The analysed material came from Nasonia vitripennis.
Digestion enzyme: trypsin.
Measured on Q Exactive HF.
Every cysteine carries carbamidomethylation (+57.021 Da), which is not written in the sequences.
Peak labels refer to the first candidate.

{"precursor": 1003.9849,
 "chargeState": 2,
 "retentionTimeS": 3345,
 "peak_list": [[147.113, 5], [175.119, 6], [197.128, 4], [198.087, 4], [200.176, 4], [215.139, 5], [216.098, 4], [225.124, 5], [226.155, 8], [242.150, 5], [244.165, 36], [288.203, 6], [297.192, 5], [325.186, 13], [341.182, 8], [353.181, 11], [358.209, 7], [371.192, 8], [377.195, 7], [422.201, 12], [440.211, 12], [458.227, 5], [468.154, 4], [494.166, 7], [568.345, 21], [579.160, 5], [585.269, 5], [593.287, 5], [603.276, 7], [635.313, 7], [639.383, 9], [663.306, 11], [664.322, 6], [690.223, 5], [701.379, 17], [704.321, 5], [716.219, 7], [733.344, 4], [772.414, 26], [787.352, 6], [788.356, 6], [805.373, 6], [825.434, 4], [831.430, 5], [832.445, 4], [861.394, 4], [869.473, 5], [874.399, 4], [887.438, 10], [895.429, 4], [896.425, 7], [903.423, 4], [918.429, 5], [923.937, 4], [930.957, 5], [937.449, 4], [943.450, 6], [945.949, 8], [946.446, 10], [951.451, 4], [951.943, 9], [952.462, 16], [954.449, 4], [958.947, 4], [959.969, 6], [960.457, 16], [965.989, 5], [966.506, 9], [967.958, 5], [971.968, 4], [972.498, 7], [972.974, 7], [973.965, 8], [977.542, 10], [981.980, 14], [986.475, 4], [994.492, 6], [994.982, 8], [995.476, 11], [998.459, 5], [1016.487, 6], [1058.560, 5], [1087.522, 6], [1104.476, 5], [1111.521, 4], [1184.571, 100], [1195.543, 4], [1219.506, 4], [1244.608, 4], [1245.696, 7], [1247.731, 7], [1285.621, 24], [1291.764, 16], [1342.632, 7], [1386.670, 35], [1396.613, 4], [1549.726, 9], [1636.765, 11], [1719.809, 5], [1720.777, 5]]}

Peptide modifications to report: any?
No, none to report.

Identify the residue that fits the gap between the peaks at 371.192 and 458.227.
The gap equals 87.035 and corresponds to serine (S), which has a residue mass of 87.032.

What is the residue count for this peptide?
Residues: 19.

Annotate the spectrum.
{"y1 +R": 175.119, "y3 +MA": 377.195, "y7": 701.379, "y8 +A": 772.414, "y9 +D": 887.438, "y10 +E": 1016.487, "y11 +A": 1087.522, "y12 +P": 1184.571, "y13 +T": 1285.621, "y14 +T": 1386.670, "y15 +Y": 1549.726, "y16 +S": 1636.765, "b3 +EIQ": 371.192, "b4 +S": 458.227, "y17-NH3++": 874.399, "b2-H2O": 225.124, "b3-H2O": 353.181, "b4-H2O": 440.211, "b5-H2O": 603.276, "b6-H2O": 704.321, "b7-H2O": 805.373, "a2": 215.139, "prec-H2O++": 994.982, "prec-NH3++": 995.476, "int QS-H2O": 198.087, "int QS": 216.098, "int IQ": 242.150, "int PAGV": 325.186}

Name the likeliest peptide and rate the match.
EIQSYTTPAEDAPAGVMAR
ID confidence: fairly high, 90%
Other contenders: -